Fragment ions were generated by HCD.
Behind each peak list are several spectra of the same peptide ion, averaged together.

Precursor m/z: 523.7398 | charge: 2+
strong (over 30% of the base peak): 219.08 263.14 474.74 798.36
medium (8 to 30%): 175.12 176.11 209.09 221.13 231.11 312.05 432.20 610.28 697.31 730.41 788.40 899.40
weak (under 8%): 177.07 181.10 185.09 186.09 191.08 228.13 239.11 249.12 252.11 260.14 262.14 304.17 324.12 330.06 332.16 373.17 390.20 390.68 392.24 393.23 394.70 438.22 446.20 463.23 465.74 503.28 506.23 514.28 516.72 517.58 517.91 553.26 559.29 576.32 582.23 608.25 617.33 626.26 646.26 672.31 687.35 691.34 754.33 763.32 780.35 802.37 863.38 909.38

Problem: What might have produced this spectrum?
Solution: FTTSGC[Carbamidomethyl]FAR, 99%

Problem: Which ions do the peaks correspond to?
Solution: y1 at 175.12; a2 at 221.13; b2-18 at 231.11; b2 at 249.12; b3-18 at 332.16; y7-18^2 at 390.68; y3 at 393.23; y4 at 553.26; y5 at 610.28; y6 at 697.31; y7-18 at 780.35; y7 at 798.36; y8 at 899.40

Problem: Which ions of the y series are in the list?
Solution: y1, y3, y4, y5, y6, y7 and y8.

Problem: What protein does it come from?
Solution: Isochorismate synthase EntC (entC, P0AEJ2), residues 30 to 38.

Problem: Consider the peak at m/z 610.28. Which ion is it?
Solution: The peak at m/z 610.28 belongs to y5, i.e. the last 5 residues (GCFAR), charge 1+.